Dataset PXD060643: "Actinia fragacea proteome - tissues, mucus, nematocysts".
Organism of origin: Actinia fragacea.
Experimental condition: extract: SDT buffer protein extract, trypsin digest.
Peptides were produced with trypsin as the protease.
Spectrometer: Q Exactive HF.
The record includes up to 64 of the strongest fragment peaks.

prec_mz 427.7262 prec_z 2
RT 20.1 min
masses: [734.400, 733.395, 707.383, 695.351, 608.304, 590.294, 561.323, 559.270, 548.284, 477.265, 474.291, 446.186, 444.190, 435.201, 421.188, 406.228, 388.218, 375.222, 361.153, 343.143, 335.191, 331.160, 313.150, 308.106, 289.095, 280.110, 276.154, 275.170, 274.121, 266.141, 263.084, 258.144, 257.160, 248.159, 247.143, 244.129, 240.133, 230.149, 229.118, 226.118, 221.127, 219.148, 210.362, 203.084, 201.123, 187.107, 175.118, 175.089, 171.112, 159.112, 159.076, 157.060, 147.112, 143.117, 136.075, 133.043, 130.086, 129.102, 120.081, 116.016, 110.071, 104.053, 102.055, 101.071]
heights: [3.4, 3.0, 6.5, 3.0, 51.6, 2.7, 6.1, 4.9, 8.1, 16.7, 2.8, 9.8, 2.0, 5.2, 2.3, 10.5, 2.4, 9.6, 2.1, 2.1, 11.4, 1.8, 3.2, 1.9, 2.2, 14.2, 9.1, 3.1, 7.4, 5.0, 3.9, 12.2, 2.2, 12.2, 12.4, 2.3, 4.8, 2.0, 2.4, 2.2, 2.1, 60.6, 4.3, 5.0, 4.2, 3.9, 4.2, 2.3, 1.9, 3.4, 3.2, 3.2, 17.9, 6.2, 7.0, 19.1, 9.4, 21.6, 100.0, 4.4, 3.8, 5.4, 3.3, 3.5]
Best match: FVMAASTK
Confidence: near certain, 99%
Other contenders: n/a
PTMs: none
Elemental formula: C38H63N9O11S
Calculated monoisotopic mass: 853.4368 Da
Mass error: +1.3 ppm
Intensity explained: 63%
Cleavages seen: 6 of 7
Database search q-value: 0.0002
Source protein: Inositol-1-monophosphatase (LOC116296610, A0A6P8I709)
Position in protein: 251-258
Residues whose order the peaks leave open: F1-V2
Labelled peaks: y1 = 147.112, y2 = 248.159, y3 = 335.191, y4 = 406.228, y5 = 477.265, y6 = 608.304, b2 = 247.143, y1-H2O = 129.102, y1-NH3 = 130.086, y2-H2O = 230.149, y4-H2O = 388.218, y6-H2O = 590.294, a2 = 219.148, int. AS = 159.076, int. MA-CO = 175.089, int. MA = 203.084, int. MAA = 274.121, int. AAST = 331.160, int. MAAS = 361.153, Imm-M = 104.053, Imm-F = 120.081